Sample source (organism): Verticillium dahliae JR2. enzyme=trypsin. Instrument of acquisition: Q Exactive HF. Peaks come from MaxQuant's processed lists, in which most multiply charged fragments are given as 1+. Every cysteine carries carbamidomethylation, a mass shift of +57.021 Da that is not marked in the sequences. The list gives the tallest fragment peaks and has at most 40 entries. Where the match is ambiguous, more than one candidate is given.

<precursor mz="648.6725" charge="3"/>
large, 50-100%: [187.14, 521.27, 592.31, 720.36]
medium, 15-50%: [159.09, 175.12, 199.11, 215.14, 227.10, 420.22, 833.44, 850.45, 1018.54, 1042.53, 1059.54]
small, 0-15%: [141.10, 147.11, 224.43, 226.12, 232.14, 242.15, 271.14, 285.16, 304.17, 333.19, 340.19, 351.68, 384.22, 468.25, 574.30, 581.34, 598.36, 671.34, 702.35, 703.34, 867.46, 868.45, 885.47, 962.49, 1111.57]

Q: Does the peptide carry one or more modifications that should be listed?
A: Nope.

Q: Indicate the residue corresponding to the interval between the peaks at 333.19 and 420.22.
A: It works out to 87.03, which fits serine (S) (residue mass 87.03).

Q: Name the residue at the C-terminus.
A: That is arginine (R).

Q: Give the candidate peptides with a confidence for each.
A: TIVGNLADTPELQATSTGR (99%)

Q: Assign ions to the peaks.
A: y1 at 175.12, y2 at 232.14, y3 at 333.19, y4 at 420.22, y5 at 521.27, y6 at 592.31, y7 at 720.36, y8 at 833.44, y9 at 962.49, y10 at 1059.54, b2 at 215.14, b6 at 598.36, b9 at 885.47, b11 at 1111.57, y6-H2O at 574.30, y7-H2O at 702.35, y7-NH3 at 703.34, y7-H2O 2+ at 351.68, y10-NH3 at 1042.53, b5-NH3 at 468.25, b9-H2O at 867.46, b9-NH3 at 868.45, a2 at 187.14, internal TP at 199.11, internal PE at 227.10, internal LQ at 242.15, internal VGN at 271.14, internal GNL at 285.16, internal PEL at 340.19, internal IVGN at 384.22

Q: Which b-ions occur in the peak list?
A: b2, b6, b9 and b11.

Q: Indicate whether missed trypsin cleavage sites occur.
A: No.

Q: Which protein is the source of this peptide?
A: Single-stranded DNA-binding protein (BJF96_g4589, A0A2J8DKV1), residues 31 to 49.

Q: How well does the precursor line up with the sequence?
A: Expected m/z 648.6726; deviation -0.2 ppm.